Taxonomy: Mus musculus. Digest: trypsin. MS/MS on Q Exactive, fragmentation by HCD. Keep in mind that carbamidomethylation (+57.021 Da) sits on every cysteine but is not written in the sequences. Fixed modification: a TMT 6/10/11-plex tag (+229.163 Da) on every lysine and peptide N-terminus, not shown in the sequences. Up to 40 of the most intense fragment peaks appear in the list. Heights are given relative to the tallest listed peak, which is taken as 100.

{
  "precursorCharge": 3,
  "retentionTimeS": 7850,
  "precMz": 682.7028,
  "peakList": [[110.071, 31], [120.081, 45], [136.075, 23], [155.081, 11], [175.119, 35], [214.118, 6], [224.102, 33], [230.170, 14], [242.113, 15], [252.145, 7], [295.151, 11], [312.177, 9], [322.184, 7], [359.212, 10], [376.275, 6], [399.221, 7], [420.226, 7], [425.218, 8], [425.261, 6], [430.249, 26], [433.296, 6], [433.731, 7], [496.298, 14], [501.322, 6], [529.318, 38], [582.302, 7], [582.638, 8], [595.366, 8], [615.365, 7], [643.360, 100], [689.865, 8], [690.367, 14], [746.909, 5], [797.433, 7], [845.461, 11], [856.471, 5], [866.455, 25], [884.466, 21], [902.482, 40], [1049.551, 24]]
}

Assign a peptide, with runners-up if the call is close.
- EAVNPGSLFGYSVALHR - 0.99

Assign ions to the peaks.
175.119 -> y1; 312.177 -> y2; 425.261 -> y3; 496.298 -> y4; 595.366 -> y5; 845.461 -> y7; 902.482 -> y8; 1049.551 -> y9; 359.212 -> b1; 430.249 -> b2; 529.318 -> b3; 643.360 -> b4; 797.433 -> b6; 884.466 -> b7; 295.151 -> y2-NH3; 866.455 -> b7-H2O; 501.322 -> a3; 615.365 -> a4; 856.471 -> a7; 155.081 -> internal-PG; 214.118 -> internal-VN; 224.102 -> internal-PGS-H2O; 242.113 -> internal-PGS; 322.184 -> internal-ALH; 110.071 -> Imm-H; 120.081 -> Imm-F; 136.075 -> Imm-Y; 230.170 -> whole tag

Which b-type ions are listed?
b1, b2, b3, b4, b6 and b7.

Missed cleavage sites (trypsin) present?
Zero missed sites.

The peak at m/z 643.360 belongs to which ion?
The ion b4 gives the peak at m/z 643.360; it corresponds to the first 4 residues (EAVN), charge 1+.

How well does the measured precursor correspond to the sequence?
Calculation gives m/z 682.7038, hence an error of -1.5 ppm.